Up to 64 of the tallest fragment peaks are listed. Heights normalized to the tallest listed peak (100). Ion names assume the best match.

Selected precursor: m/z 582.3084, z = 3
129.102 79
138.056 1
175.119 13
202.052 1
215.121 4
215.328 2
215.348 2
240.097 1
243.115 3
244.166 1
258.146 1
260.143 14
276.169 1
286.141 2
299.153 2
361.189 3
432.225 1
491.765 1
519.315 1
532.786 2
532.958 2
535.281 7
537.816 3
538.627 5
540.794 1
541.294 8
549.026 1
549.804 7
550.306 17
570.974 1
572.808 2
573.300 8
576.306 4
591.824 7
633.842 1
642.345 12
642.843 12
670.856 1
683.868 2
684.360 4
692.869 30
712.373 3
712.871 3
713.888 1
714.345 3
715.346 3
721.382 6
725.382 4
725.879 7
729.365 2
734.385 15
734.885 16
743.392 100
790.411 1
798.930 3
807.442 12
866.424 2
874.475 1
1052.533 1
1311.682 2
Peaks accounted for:
* 175.119 = y1
* 432.225 = y3
* 491.765 = y8²⁺
* 535.281 = y9²⁺
* 591.824 = y10²⁺
* 642.345 = y11²⁺
* 692.869 = y12²⁺
* 743.392 = y13²⁺
* 807.442 = y14²⁺
* 538.627 = y14³⁺
* 260.143 = b2
* 361.189 = b3
* 721.382 = b13²⁺
* 729.365 = y6-NH3
* 866.424 = y7-NH3
* 1052.533 = y9-NH3
* 683.868 = y12-H2O²⁺
* 684.360 = y12-NH3²⁺
* 734.385 = y13-H2O²⁺
* 734.885 = y13-NH3²⁺
* 798.930 = y14-NH3²⁺
* 243.115 = b2-NH3
* 712.373 = b13-H2O²⁺
* 712.871 = b13-NH3²⁺
* 576.306 = parent-H2O³⁺
* 642.843 = y11²⁺ M+1
Suggested sequence: MKTTTLSVHTGRQER
Match probability: 99%
Mods: none
Molecular formula: C71H125N25O24S
Calculated mass: 1743.9050 Da
Share of listed intensity explained: 62%
Bond coverage: 10 of 14
Protein's organism: Frankia alni
Observed mass: 1743.903 Da
Residues whose order the peaks leave open: V8-R12

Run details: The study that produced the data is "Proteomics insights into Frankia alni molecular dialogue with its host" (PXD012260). The sample was prepared from Frankia alni ACN14a. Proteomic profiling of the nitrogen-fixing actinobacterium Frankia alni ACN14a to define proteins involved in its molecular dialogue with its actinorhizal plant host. Experimental condition: strain: ACN14a. Digestion enzyme: trypsin. Tandem mass spectra were obtained on Q Exactive.